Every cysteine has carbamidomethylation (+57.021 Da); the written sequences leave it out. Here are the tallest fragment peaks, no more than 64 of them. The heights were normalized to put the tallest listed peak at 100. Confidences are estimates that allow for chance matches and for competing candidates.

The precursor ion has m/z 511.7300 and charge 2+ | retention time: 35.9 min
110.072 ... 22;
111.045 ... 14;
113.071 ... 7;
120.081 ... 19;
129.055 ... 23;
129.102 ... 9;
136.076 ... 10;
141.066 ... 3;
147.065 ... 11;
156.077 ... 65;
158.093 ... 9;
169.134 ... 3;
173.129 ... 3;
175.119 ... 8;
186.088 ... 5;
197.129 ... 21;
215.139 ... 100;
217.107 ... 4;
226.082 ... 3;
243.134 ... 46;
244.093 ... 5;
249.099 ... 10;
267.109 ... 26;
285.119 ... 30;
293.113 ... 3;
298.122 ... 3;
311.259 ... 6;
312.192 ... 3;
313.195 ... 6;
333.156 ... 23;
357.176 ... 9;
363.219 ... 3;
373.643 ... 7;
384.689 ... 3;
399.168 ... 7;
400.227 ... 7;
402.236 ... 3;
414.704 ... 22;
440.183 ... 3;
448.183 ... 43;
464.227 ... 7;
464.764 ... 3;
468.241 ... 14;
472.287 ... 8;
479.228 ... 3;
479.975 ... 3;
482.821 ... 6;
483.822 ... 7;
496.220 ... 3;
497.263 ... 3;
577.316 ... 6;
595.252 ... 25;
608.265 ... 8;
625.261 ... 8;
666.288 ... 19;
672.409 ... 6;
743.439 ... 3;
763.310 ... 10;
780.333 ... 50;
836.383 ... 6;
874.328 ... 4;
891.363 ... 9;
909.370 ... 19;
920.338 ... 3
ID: LENAFYEH
Chance of being right: 0.99
Modified residues: none
Formula: C47H63N11O15
Theoretical neutral mass: 1021.4505 Da
Explained intensity: 66%
Backbone bonds with an ion: 7 of 7
From protein: Trafficking protein particle complex subunit 11 (TRAPPC11, Q7Z392)
Protein's organism: Homo sapiens
Precursor neutral mass: 1021.445 Da
Ions assigned: 110.07 Imm-H, 120.08 Imm-F, 136.08 Imm-Y, 156.08 y1, 158.09 internal NA-CO, 186.09 internal NA, 215.14 a2, 226.08 internal EN-H2O, 243.13 b2, 244.09 internal EN, 267.11 y2-H2O, 285.12 y2, 293.11 internal YE, 333.16 internal NAF, 357.18 b3, 440.18 internal FYE, 448.18 y3, 496.22 internal NAFY, 595.25 y4, 666.29 y5, 763.31 y6-NH3, 780.33 y6, 891.36 y7-H2O, 909.37 y7

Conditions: Material from Homo sapiens was analysed. Fragmentation = HCD.